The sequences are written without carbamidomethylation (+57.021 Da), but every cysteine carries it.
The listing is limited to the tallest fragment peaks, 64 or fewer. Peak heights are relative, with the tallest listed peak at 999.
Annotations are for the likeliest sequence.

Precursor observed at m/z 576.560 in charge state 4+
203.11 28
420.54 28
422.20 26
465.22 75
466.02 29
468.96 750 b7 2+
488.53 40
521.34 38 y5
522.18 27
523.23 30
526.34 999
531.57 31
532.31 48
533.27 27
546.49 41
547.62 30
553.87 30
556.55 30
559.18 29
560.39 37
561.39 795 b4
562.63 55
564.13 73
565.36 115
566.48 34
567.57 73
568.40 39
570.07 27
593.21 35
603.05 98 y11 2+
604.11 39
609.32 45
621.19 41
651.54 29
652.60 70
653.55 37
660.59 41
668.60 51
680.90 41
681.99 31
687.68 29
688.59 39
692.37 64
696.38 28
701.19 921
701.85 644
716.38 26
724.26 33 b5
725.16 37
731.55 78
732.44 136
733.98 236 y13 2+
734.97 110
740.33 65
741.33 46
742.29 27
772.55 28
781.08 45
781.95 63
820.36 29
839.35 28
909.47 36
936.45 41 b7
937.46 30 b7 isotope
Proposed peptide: YIQRYLVYAILWSLSGDSR (0.80)
Precursor neutral mass: 2302.211 Da

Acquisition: Origin (species): Mus musculus. Conditions of this sample: material: pulmonary artery smooth muscle cells; genotype: BMPR2 mutant, PERK conditional knockout; treatment: hypoxia. Digestion of the proteins employed trypsin. The data come from Orbitrap Fusion ETD. Fragments were measured at unit resolution, so match them within 0.5 m/z.